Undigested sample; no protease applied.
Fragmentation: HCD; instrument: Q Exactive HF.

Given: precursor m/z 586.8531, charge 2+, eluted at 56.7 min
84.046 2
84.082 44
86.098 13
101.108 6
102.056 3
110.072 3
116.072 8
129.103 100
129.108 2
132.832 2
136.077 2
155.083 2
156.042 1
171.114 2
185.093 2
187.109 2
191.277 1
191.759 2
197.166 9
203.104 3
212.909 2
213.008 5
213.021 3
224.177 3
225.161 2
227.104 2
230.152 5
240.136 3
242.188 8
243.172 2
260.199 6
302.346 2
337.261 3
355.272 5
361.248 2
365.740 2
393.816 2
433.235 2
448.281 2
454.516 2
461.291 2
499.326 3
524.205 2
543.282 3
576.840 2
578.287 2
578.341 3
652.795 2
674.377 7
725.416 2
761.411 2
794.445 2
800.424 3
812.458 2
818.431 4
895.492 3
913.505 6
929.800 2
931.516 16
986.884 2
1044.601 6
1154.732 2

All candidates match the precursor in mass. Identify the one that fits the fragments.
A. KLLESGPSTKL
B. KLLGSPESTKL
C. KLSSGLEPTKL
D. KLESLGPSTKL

The answer is B.

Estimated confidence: 99%
Peak identities:
260.20: y(2)
361.25: y(3)
448.28: y(4)
674.38: y(6)
761.41: y(7)
818.43: y(8)
931.52: y(9)
1044.60: y(10)
242.19: b(2)
355.27: b(3)
499.33: b(5)
812.46: b(8)
913.51: b(9)
243.17: y(2)-NH3
800.42: y(8)-H2O
224.18: b(2)-H2O
225.16: b(2)-NH3
337.26: b(3)-H2O
794.45: b(8)-H2O
895.49: b(9)-H2O
101.11: a(1)
578.34: parent-NH3 2+
543.28: internal-PESTK
84.05: Imm-E-H2O
84.08: Imm-K-NH3
86.10: Imm-L/I
102.06: Imm-E